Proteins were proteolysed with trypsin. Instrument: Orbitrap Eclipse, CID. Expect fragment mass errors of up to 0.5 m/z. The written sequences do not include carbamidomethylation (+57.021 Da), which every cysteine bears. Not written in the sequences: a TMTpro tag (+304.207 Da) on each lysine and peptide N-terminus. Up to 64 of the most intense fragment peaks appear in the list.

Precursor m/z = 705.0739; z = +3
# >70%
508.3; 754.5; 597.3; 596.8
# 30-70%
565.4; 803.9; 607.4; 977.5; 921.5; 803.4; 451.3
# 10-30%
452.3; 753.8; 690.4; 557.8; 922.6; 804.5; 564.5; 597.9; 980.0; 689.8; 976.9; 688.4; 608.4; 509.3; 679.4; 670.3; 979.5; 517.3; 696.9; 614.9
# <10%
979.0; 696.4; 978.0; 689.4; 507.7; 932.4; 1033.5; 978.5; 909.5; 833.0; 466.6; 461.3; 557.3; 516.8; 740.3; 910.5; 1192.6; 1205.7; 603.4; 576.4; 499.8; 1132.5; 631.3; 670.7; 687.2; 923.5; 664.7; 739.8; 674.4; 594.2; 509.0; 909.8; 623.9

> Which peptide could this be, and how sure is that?
RTFTVPADWQVGK
Chance of being right: 99%
Close rivals: none

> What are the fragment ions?
y1: 451.3
y2: 508.3
b8(2+): 596.8
y3: 607.4
y3 isotope: 608.4
b9(2+): 689.8
b10(2+): 753.8
b11(2+): 803.9
b5: 909.5
y5: 921.5
y5 isotope: 922.6
b8: 1192.6

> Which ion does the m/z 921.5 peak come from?
m/z 921.5, ion y5, the last 5 residues (WQVGK), charge 1+.

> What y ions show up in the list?
y1, y2, y3 and y5.

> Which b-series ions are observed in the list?
b5, b8, b9, b10 and b11.